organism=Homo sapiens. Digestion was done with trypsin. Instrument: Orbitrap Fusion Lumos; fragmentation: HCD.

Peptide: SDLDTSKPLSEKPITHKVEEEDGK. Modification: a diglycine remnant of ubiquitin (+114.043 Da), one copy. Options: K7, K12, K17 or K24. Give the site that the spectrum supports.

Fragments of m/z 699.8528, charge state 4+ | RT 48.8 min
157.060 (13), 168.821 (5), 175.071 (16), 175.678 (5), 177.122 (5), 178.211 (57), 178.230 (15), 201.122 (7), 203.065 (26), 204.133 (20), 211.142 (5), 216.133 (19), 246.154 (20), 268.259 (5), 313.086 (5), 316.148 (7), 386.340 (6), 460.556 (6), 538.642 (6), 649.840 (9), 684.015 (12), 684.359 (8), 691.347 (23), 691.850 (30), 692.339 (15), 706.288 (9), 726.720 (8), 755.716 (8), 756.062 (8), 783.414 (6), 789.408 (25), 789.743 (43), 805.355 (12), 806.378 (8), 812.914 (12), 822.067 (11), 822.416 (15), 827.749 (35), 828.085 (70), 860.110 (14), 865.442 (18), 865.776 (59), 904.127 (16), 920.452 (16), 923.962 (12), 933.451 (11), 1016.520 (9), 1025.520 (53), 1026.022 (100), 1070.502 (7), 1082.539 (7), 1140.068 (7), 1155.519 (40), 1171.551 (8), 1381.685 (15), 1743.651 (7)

Ion(s) y17+++ at 684.015, y15++ at 920.452 and y17++ at 1025.520: match for K12, no match for K7. Modification at K12 explains y8 at 933.451, y9 at 1070.502 and y10 at 1171.551; modification at K17 does not. Fits K12, not K24: y2 at 204.133, y7 at 805.355 and y8 at 933.451. Modification site K12, peptide SDLDTSKPLSEK[GG]PITHKVEEEDGK.

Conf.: confident
Matched peaks:
| m/z | ion |
|---|---|
| 175.071 | a2 |
| 203.065 | b2 |
| 204.133 | y2 |
| 316.148 | b3 |
| 684.015 | y17+++ |
| 691.347 | y12++ |
| 691.850 | y12++ M+1 |
| 706.288 | y6 |
| 726.720 | y18+++ |
| 755.716 | y19+++ |
| 789.408 | y20+++ |
| 789.743 | y20+++ M+1 |
| 805.355 | y7 |
| 827.749 | y21+++ |
| 828.085 | y21+++ M+1 |
| 865.442 | y22+++ |
| 920.452 | y15++ |
| 923.962 | b16-NH3++ |
| 933.451 | y8 |
| 1016.520 | y17-H2O++ |
| 1025.520 | y17++ |
| 1026.022 | y17++ M+1 |
| 1070.502 | y9 |
| 1171.551 | y10 |
| 1381.685 | y12 |